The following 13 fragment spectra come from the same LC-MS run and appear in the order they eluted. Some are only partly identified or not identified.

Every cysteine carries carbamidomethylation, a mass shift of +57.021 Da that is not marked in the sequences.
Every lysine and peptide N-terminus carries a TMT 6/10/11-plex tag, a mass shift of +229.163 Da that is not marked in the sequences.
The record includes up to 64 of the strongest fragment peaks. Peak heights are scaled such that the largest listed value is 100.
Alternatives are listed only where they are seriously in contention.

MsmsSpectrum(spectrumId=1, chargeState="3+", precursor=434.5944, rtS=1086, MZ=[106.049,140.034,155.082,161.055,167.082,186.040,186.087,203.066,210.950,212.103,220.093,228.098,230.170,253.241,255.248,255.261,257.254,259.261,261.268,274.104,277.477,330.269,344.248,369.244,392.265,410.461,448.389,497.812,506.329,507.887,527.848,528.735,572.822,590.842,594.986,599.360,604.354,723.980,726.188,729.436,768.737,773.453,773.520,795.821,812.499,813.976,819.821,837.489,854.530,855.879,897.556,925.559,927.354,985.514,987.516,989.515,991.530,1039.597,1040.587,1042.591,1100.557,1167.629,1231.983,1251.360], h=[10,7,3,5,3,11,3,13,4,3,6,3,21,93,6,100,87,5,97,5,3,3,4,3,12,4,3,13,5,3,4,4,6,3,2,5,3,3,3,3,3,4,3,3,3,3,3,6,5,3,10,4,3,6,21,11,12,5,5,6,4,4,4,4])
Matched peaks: 106.05 y1+, 220.09 y2+, 506.33 b5++, 203.07 y2-NH3+, 274.10 y3-NH3+, 392.27 b3-NH3++, 497.81 b5-NH3++, 230.17 cleaved tag
Rank 1: RKGPNANS (60%); else none of these (40%)
Neutral mass: 1300.761 Da

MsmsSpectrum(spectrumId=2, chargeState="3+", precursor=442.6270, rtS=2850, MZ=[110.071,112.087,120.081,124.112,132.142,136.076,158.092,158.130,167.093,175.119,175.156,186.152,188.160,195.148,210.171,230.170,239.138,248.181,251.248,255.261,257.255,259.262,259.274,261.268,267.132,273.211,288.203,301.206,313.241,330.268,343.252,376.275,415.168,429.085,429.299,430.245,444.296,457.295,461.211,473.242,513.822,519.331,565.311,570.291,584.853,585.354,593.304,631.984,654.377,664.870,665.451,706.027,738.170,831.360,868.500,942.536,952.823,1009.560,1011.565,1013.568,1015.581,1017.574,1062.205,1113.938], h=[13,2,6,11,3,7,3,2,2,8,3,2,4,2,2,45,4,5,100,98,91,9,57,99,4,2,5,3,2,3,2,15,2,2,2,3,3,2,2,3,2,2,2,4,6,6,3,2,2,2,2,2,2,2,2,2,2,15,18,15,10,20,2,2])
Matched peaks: no ion series assigned
Rank 1: none found
Neutral mass: 1324.859 Da

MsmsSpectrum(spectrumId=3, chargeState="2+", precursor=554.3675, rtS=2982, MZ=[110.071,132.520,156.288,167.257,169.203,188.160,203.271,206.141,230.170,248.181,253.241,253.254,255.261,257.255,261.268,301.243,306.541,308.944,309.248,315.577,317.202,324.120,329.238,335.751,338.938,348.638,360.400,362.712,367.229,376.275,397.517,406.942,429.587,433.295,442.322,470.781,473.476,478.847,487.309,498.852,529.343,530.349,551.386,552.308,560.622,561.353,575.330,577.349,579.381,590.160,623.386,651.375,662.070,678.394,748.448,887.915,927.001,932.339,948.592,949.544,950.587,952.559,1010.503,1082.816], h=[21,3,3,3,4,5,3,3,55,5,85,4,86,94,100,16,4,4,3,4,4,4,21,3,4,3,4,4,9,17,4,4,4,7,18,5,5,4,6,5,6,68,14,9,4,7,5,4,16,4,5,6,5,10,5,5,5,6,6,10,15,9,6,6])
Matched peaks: no ion series assigned
Rank 1: unassigned
Neutral mass: 1106.720 Da

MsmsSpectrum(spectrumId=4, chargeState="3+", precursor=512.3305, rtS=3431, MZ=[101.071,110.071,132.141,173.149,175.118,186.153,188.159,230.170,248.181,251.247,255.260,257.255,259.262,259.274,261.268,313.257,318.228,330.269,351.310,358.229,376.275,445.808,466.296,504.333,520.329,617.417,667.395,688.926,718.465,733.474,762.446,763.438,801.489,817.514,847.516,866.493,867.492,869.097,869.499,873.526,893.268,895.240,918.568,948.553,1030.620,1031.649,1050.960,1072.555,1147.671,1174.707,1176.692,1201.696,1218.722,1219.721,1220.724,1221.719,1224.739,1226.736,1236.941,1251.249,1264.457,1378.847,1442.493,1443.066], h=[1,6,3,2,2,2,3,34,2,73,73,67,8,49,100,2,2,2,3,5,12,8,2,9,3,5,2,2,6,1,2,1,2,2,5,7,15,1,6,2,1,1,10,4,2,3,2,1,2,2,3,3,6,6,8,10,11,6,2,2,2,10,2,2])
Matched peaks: 376.28 y1+, 504.33 y2+, 617.42 y3+, 718.47 y4+, 817.51 b3+, 918.57 b4+, 1031.65 b5+, 101.07 imm(Q), 230.17 cleaved tag
Rank 1: TKETIQK (85%); else none of these (15%)
Modified residues: only the fixed ones; Formula: C60[13C]12H126N13[15N]3O19; Taxon: Mytilus galloprovincialis; Neutral mass: 1533.970 Da; Stretches of unproven order: T1-E3

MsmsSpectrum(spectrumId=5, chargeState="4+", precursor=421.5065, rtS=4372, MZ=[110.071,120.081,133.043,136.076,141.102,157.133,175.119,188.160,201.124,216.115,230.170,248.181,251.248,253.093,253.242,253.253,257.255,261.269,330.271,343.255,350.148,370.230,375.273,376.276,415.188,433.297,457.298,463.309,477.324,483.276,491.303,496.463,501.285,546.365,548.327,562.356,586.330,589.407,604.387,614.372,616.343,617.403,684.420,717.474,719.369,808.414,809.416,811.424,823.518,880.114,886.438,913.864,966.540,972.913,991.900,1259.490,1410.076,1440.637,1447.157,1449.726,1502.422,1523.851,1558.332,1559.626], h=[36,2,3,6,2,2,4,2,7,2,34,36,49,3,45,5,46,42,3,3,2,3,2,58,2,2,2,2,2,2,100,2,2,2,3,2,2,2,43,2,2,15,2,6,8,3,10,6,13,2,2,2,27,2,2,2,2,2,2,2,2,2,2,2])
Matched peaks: no ion series assigned
Rank 1: unassigned
Neutral mass: 1681.997 Da

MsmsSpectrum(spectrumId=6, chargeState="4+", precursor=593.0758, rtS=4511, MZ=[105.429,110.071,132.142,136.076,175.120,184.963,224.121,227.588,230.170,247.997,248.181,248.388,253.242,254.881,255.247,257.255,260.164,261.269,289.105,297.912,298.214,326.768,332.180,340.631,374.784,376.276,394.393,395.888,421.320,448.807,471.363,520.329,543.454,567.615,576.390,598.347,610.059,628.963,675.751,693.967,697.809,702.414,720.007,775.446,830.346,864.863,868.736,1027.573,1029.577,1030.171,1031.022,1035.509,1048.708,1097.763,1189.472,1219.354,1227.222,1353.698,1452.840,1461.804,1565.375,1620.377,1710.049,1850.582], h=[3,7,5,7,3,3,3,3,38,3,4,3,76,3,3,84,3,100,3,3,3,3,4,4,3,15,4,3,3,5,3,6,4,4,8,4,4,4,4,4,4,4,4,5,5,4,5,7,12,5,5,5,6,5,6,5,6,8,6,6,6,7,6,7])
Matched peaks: no ion series assigned
Rank 1: no reliable match
Neutral mass: 2368.274 Da

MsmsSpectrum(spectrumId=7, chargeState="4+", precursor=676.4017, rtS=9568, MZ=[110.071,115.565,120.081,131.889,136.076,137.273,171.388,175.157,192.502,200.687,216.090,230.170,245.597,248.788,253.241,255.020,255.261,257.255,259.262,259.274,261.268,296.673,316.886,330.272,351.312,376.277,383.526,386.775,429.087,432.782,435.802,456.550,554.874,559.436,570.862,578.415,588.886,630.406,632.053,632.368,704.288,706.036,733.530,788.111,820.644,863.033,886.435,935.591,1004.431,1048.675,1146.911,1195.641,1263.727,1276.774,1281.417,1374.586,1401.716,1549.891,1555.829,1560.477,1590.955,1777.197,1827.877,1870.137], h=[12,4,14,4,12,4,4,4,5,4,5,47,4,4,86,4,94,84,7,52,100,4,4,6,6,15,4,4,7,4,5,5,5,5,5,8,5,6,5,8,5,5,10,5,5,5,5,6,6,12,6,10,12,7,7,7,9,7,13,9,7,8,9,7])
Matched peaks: 376.28 y1+, 733.53 y2+, 935.59 y4+, 1048.68 y5+, 1276.77 y7+, 1263.73 b7+, 632.37 b7++, 1555.83 b9+, 120.08 imm(F), 136.08 imm(Y), 230.17 cleaved tag
Rank 1: FKEISEAYEVLSDKK (80%); else none of these (20%)
Neutral mass: 2701.578 Da

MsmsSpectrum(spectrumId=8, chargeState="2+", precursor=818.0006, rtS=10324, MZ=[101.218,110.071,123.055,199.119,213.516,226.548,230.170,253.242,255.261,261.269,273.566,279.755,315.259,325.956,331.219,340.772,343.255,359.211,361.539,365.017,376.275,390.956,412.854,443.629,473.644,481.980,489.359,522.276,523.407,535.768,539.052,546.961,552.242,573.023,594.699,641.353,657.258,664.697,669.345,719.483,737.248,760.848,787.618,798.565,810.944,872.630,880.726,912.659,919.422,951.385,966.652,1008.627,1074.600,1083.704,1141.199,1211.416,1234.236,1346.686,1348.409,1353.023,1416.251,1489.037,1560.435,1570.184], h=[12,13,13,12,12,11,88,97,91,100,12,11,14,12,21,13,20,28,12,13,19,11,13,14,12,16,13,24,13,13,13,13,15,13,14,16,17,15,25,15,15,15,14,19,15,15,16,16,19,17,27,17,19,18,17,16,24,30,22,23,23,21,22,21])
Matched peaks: 376.28 y1+, 489.36 y2+, 798.57 y5+, 966.65 y7+, 359.21 b1+, 522.28 b2+, 669.35 b3+, 331.22 a1+, 641.35 a3+, 230.17 cleaved tag
Rank 1: EYFPAPLVLK (75%); else none of these (25%)
Neutral mass: 1633.987 Da

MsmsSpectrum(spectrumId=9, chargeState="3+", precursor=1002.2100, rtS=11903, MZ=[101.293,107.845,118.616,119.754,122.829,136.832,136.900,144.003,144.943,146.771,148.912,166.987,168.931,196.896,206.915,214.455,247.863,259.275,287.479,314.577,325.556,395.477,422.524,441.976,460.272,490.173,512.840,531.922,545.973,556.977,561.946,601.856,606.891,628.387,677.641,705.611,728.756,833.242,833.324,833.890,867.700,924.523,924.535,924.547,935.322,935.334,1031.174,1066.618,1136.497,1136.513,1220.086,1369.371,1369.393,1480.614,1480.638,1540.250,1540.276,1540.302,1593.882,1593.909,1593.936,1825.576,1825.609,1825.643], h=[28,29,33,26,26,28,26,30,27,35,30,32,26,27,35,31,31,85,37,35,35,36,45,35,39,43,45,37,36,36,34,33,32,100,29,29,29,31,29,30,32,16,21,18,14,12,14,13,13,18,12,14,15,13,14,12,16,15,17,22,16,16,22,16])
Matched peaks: no ion series assigned
Rank 1: no reliable match
Neutral mass: 3003.608 Da

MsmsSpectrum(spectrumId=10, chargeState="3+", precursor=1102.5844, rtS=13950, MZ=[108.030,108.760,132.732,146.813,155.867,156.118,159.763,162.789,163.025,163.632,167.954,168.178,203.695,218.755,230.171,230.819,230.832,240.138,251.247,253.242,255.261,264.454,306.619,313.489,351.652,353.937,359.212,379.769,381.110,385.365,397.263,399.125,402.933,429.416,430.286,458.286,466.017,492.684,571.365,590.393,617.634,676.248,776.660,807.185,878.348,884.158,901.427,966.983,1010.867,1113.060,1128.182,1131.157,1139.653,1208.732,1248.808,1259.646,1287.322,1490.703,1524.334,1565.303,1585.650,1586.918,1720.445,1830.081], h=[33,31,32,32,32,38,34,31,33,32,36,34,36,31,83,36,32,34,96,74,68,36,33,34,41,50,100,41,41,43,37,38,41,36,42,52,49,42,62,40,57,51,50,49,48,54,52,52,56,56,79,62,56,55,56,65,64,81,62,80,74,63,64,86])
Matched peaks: no ion series assigned
Rank 1: unidentified
Neutral mass: 3304.731 Da

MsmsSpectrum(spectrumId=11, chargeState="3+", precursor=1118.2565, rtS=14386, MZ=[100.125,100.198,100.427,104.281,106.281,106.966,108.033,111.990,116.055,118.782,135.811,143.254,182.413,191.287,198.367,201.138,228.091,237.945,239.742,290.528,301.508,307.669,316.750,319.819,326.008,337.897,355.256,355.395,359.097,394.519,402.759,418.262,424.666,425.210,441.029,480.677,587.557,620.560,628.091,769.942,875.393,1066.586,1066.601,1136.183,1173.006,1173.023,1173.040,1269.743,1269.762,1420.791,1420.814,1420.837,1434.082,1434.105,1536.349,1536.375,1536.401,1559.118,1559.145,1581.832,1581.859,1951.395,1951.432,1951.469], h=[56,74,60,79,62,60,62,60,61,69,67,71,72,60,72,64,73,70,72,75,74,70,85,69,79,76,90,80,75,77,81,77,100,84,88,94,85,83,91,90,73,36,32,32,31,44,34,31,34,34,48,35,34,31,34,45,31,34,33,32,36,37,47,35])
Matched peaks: no ion series assigned
Rank 1: none found
Neutral mass: 3351.748 Da

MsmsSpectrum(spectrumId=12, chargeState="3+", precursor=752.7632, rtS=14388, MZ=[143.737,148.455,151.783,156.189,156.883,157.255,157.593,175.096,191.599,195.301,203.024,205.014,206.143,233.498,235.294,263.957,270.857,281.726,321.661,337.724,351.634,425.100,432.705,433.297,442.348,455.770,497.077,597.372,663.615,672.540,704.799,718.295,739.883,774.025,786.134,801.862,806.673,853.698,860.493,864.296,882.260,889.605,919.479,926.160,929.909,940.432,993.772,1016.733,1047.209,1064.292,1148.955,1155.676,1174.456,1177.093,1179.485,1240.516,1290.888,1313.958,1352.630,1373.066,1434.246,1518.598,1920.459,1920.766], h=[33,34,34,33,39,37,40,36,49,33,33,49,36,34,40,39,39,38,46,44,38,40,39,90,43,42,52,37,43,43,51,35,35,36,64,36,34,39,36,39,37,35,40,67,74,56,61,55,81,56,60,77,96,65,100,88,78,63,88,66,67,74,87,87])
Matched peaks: no ion series assigned
Rank 1: unassigned
Neutral mass: 2255.268 Da

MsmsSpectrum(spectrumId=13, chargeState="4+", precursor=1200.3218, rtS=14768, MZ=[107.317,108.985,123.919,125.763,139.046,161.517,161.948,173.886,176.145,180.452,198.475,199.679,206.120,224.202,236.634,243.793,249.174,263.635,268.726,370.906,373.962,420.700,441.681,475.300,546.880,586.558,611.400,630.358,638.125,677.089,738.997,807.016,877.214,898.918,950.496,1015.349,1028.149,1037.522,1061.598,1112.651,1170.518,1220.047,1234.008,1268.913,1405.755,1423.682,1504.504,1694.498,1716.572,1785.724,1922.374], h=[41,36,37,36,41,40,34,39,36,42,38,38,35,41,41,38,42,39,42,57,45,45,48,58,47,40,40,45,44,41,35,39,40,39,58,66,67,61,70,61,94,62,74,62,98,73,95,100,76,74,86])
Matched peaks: no ion series assigned
Rank 1: unidentified
Neutral mass: 4797.258 Da

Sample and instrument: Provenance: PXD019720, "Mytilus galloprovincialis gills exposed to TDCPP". The biological material was derived from Mytilus galloprovincialis. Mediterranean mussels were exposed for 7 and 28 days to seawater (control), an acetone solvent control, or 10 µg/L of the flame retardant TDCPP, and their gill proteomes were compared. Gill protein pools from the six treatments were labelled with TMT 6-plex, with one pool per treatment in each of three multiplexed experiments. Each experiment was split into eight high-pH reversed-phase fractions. The sample: run type: fraction series; material: gills; mixed conditions: control, solvent control (acetone) and TDCPP 10 µg/L at 7 and 28 days; extract: high pH reversed-phase peptide fraction; fraction: fraction 6. Digestion: trypsin. Data acquired on LTQ Orbitrap Elite.